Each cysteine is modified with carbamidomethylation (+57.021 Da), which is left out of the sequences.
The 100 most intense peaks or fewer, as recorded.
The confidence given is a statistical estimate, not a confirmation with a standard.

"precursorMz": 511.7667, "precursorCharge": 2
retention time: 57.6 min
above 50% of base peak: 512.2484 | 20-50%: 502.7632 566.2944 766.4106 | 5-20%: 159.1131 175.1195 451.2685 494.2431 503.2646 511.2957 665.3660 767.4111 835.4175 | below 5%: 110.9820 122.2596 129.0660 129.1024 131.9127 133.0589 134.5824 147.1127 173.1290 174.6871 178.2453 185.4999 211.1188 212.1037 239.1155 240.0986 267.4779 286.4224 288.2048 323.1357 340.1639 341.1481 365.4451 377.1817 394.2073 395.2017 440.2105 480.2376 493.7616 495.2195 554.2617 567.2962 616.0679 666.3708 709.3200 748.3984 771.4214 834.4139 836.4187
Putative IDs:
  QQTVDYIR, 0.99
Modifications: none
Monoisotopic mass: 1021.5193 Da
Bond coverage: 6 of 7
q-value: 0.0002
Organism: Caenorhabditis elegans
Residues the ladder does not order: none
Identified fragments:
y1	175.1195
b2-H2O	239.1155
b2-NH3	240.0986
y2	288.2048
b3-H2O	340.1639
b3-NH3	341.1481
b4-NH3	440.2105
y3	451.2685
p-H2O++	502.7632
p-H2O++ iso1	503.2646
b5-H2O	554.2617
y4	566.2944
y4 iso1	567.2962
y5	665.3660
y5 iso1	666.3708
y6-H2O	748.3984
y6	766.4106
y6 iso1	767.4111

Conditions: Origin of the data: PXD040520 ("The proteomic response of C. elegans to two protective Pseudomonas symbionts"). Taxon: Caenorhabditis elegans. Experimental condition: material: whole body; genotype: wild type; treatment: Pseudomonas lurida MYb11; time: 12 h post L4 (young adult); medium: peptone-free medium plates. Proteins were digested with trypsin. Data were collected with HCD fragmentation on Orbitrap Fusion Lumos.